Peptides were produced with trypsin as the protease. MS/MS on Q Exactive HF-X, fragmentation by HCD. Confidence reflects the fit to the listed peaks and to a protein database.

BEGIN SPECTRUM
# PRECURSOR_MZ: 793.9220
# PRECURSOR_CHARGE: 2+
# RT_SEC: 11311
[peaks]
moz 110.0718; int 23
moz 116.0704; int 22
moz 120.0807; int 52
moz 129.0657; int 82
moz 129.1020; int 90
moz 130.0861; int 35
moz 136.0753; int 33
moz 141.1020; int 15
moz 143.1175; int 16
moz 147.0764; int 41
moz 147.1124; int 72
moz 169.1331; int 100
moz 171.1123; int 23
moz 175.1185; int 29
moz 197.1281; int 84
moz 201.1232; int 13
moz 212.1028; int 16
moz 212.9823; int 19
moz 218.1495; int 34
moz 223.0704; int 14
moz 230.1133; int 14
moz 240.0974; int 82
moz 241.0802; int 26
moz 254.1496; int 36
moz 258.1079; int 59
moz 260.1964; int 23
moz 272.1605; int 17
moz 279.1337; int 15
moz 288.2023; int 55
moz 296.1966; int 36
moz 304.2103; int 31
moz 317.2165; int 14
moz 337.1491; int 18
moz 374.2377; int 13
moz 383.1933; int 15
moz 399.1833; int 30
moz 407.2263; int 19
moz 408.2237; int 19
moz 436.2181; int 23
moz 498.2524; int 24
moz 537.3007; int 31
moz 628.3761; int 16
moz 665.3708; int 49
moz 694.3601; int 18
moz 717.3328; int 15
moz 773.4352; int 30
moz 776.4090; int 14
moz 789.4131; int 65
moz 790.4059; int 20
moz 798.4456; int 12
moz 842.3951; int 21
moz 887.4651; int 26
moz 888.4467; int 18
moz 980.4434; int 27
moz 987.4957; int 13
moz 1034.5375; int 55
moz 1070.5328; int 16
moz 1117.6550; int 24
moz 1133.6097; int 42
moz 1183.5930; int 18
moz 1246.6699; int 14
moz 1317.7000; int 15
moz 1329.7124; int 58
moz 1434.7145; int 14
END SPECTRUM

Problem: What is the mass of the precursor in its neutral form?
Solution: Result 1585.829 Da; calc: (m/z − 1.00728) × 2.

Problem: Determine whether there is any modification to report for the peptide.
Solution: No.

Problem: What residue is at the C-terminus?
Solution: Residue: lysine (K).

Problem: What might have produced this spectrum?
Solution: EQPVVFNHVYNIK
How sure: 99%

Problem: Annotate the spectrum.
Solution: y1 147.1124 | y2 260.1964 | y3 374.2377 | y4 537.3007 | y6 773.4352 | y7 887.4651 | y8 1034.5375 | y9 1133.6097 | y11 1329.7124 | y11++ 665.3708 | b2 258.1079 | y1-H2O 129.1020 | y1-NH3 130.0861 | b2-H2O 240.0974 | b2-NH3 241.0802 | b3-H2O 337.1491 | b4-H2O 436.2181 | a2 230.1133 | int PVV 296.1966 | immonium H 110.0718 | immonium F 120.0807 | immonium Y 136.0753

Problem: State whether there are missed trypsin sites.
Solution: The peptide contains none.

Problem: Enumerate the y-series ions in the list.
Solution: y1, y2, y3, y4, y6, y7, y8, y9 and y11.

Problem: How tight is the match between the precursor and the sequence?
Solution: The calculated m/z equals 793.9199; accordingly, the error equals +2.6 ppm.

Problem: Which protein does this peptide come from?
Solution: Tenascin-R (TNR, F7C5R7, Callithrix jacchus), residues 60 to 72.